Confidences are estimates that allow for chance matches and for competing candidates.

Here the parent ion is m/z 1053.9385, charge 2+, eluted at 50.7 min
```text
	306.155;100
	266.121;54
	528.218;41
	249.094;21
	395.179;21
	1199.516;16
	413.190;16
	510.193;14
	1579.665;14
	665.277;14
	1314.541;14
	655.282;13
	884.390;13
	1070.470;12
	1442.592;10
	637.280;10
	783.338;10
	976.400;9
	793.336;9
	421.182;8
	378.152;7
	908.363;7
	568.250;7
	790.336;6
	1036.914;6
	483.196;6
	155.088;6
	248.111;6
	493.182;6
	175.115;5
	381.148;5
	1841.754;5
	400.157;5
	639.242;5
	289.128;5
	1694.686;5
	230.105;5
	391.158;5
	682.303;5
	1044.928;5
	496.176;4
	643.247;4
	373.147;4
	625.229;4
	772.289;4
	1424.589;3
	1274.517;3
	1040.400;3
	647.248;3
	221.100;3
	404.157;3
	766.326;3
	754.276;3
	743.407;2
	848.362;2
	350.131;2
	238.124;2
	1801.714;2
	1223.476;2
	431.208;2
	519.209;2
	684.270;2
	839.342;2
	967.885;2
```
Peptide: HQFDHQDEWTQSFDMR (prob. 0.99)
Mods: none; Molecular formula: C91H123N27O30S; Monoisotopic mass: 2105.8650 Da; Error: -1.2 ppm; Matched intensity: 84%; Cleavages seen: 13 of 15; Protein match: Major capsid protein (gp32, A9J7B7); Protein positions: 96-111
Matched peaks: 306.155 is y2, 421.182 is y3, 568.250 is y4, 655.282 is y5, 783.338 is y6, 884.390 is y7, 1070.470 is y8, 1199.516 is y9, 1314.541 is y10, 1442.592 is y11, 1579.665 is y12, 790.336 is y12²⁺, 1694.686 is y13, 1841.754 is y14, 266.121 is b2, 413.190 is b3, 528.218 is b4, 665.277 is b5, 793.336 is b6, 908.363 is b7, 519.209 is b8²⁺, 1223.476 is b9, 1801.714 is b14, 289.128 is y2-NH3, 404.157 is y3-NH3, 637.280 is y5-H2O, 766.326 is y6-NH3, 1424.589 is y11-H2O, 839.342 is y13-NH3²⁺, 976.400 is y15-H2O²⁺, 248.111 is b2-H2O, 249.094 is b2-NH3, 395.179 is b3-H2O, 510.193 is b8-H2O²⁺, 1044.928 is p-H2O²⁺, 350.131 is int(SFD), 381.148 is int(DHQ), 391.158 is int(QFD), 400.157 is int(FDH), 496.176 is int(DHQD)

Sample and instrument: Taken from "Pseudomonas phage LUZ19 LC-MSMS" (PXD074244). The sample derives from Pseudomonas phage LUZ19. SDT buffer lysis (SDS, DTT, 95°C), FASP trypsin digestion; nanoLC on Acclaim PepMap C18 (100 min gradient) with Impact II QTOF, CaptiveSpray nanoBooster, data-dependent CID MS/MS. Proteins were digested with trypsin. Instrument: impact II.